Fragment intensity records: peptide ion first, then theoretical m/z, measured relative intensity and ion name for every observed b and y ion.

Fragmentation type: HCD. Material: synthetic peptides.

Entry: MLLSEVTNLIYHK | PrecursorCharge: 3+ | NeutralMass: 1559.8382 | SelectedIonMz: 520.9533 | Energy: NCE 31
#1 147.113 [13%] <y1>
#2 245.132 [70%] <b2>
#3 280.663 [1%] <y4 2+>
#4 284.172 [32%] <y2>
#5 337.205 [2%] <y5 2+>
#6 358.216 [8%] <b3>
#7 394.227 [3%] <y6 2+>
#8 444.751 [10%] <y7 2+>
#9 445.248 [5%] <b4>
#10 447.235 [52%] <y3>
#11 494.285 [20%] <y8 2+>
#12 558.806 [25%] <y9 2+>
#13 560.319 [43%] <y4>
#14 574.291 [7%] <b5>
#15 602.322 [90%] <y10 2+>
#16 658.864 [100%] <y11 2+>
#17 673.403 [24%] <y5>
#18 715.406 [32%] <y12 2+>
#19 787.446 [40%] <y6>
#20 888.494 [92%] <y7>
#21 987.562 [38%] <y8>
#22 1116.605 [21%] <y9>
#23 1203.637 [35%] <y10>

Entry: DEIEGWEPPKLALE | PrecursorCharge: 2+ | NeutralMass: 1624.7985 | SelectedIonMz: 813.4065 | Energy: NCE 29
#1 148.060 [12%] <y1>
#2 245.077 [32%] <b2>
#3 261.145 [17%] <y2>
#4 332.182 [2%] <y3>
#5 358.161 [13%] <b3>
#6 487.203 [10%] <b4>
#7 544.225 [8%] <b5>
#8 573.361 [1%] <y5>
#9 591.277 [1%] <b10 2+>
#10 634.830 [1%] <y11 2+>
#11 647.819 [4%] <b11 2+>
#12 670.413 [6%] <y6>
#13 683.338 [5%] <b12 2+>
#14 691.372 [1%] <y12 2+>
#15 730.304 [11%] <b6>
#16 739.880 [3%] <b13 2+>
#17 767.466 [100%] <y7>
#18 859.347 [14%] <b7>
#19 896.509 [12%] <y8>
#20 956.400 [1%] <b8>
#21 1082.588 [6%] <y9>
#22 1139.609 [20%] <y10>
#23 1268.652 [8%] <y11>
#24 1294.631 [3%] <b11>
#25 1365.668 [5%] <b12>
#26 1381.736 [1%] <y12>

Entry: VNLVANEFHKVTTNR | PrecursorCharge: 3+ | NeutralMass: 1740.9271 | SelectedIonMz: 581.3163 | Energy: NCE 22
#1 175.119 [1%] <y1>
#2 214.119 [48%] <b2>
#3 327.203 [27%] <b3>
#4 359.714 [2%] <y6 2+>
#5 390.210 [1%] <y3>
#6 426.271 [6%] <b4>
#7 428.243 [1%] <y7 2+>
#8 491.257 [3%] <y4>
#9 497.308 [1%] <b5>
#10 501.778 [2%] <y8 2+>
#11 512.764 [1%] <b9 2+>
#12 566.299 [2%] <y9 2+>
#13 576.812 [1%] <b10 2+>
#14 590.326 [3%] <y5>
#15 623.320 [13%] <y10 2+>
#16 626.346 [2%] <b11 2+>
#17 658.839 [100%] <y11 2+>
#18 676.870 [1%] <b12 2+>
#19 708.373 [85%] <y12 2+>
#20 718.421 [1%] <y6>
#21 740.394 [1%] <b7>
#22 764.915 [77%] <y13 2+>
#23 821.937 [21%] <y14 2+>
#24 855.480 [1%] <y7>
#25 1002.548 [1%] <y8>
#26 1024.521 [1%] <b9>
#27 1131.591 [1%] <y9>
#28 1316.671 [1%] <y11>

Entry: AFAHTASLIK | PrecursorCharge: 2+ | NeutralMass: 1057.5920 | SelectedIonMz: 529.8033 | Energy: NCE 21
#1 147.113 [33%] <y1>
#2 219.113 [30%] <b2>
#3 260.197 [10%] <y2>
#4 290.150 [11%] <b3>
#5 373.281 [2%] <y3>
#6 385.232 [64%] <y7 2+>
#7 400.208 [2%] <b8 2+>
#8 420.751 [100%] <y8 2+>
#9 427.209 [21%] <b4>
#10 456.751 [3%] <b9 2+>
#11 460.313 [5%] <y4>
#12 494.285 [30%] <y9 2+>
#13 528.257 [13%] <b5>
#14 531.350 [14%] <y5>
#15 599.294 [6%] <b6>
#16 632.398 [35%] <y6>
#17 686.326 [2%] <b7>
#18 769.457 [26%] <y7>
#19 799.410 [19%] <b8>
#20 840.494 [38%] <y8>
#21 912.494 [31%] <b9>

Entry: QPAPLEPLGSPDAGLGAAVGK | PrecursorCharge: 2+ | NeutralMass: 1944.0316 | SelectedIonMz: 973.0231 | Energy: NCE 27
#1 147.113 [2%] <y1>
#2 204.134 [16%] <y2>
#3 226.119 [10%] <b2>
#4 297.156 [18%] <b3>
#5 303.203 [9%] <y3>
#6 374.240 [8%] <y4>
#7 445.277 [2%] <y5>
#8 502.298 [10%] <y6>
#9 615.382 [2%] <y7>
#10 636.335 [11%] <b6>
#11 655.359 [16%] <y15 2+>
#12 672.404 [6%] <y8>
#13 719.880 [3%] <y16 2+>
#14 743.441 [12%] <y9>
#15 824.949 [25%] <y18 2+>
#16 846.472 [3%] <b8>
#17 860.467 [14%] <y19 2+>
#18 908.994 [3%] <y20 2+>
#19 955.521 [34%] <y11>
#20 990.525 [3%] <b10>
#21 1042.553 [8%] <y12>
#22 1099.574 [23%] <y13>
#23 1212.658 [3%] <y14>
#24 1309.711 [100%] <y15>
#25 1438.754 [11%] <y16>
#26 1642.844 [2%] <b18>
#27 1648.891 [13%] <y18>
#28 1719.928 [3%] <y19>

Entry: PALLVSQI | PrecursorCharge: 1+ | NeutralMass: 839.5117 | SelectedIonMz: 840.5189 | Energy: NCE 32
#1 169.097 [29%] <b2>
#2 260.160 [3%] <y2>
#3 282.181 [100%] <b3>
#4 347.193 [6%] <y3>
#5 395.265 [89%] <b4>
#6 446.261 [2%] <y4>
#7 494.334 [30%] <b5>
#8 559.345 [2%] <y5>
#9 581.366 [9%] <b6>
#10 672.429 [1%] <y6>
#11 709.424 [6%] <b7>

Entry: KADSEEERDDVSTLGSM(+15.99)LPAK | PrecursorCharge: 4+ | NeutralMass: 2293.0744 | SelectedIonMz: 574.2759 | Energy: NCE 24
#1 147.113 [4%] <y1>
#2 200.139 [1%] <b2>
#3 218.150 [2%] <y2>
#4 288.165 [1%] <y5 2+>
#5 315.166 [1%] <b3>
#6 315.203 [12%] <y3>
#7 331.681 [5%] <y6 2+>
#8 360.191 [11%] <y7 2+>
#9 416.733 [15%] <y8 2+>
#10 428.287 [4%] <y4>
#11 454.532 [1%] <b12 3+>
#12 467.257 [1%] <y9 2+>
#13 473.217 [1%] <b8 2+>
#14 510.773 [1%] <y10 2+>
#15 531.241 [1%] <b5>
#16 588.244 [18%] <b10 2+>
#17 637.778 [20%] <b11 2+>
#18 662.354 [17%] <y6>
#19 681.294 [24%] <b12 2+>
#20 719.376 [100%] <y7>
#21 731.818 [84%] <b13 2+>
#22 788.360 [11%] <b14 2+>
#23 816.871 [4%] <b15 2+>
#24 832.460 [10%] <y8>
#25 933.507 [2%] <y9>
#26 933.905 [1%] <b17 2+>
#27 990.447 [1%] <b18 2+>
#28 990.465 [1%] <y18 2+>
#29 1020.539 [1%] <y10>

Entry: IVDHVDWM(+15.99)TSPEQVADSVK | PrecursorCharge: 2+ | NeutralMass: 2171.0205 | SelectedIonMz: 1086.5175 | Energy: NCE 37
#1 147.113 [38%] <y1>
#2 333.213 [38%] <y3>
#3 448.240 [32%] <y4>
#4 465.246 [100%] <b4>
#5 519.277 [42%] <y5>
#6 564.314 [65%] <b5>
#7 618.346 [17%] <y6>
#8 679.341 [70%] <b6>
#9 746.404 [12%] <y7>
#10 865.420 [25%] <b7>
#11 972.500 [44%] <y9>
#12 1012.456 [15%] <b8>
#13 1059.532 [27%] <y10>
#14 1113.503 [12%] <b9>
#15 1160.579 [26%] <y11>
#16 1200.535 [15%] <b10>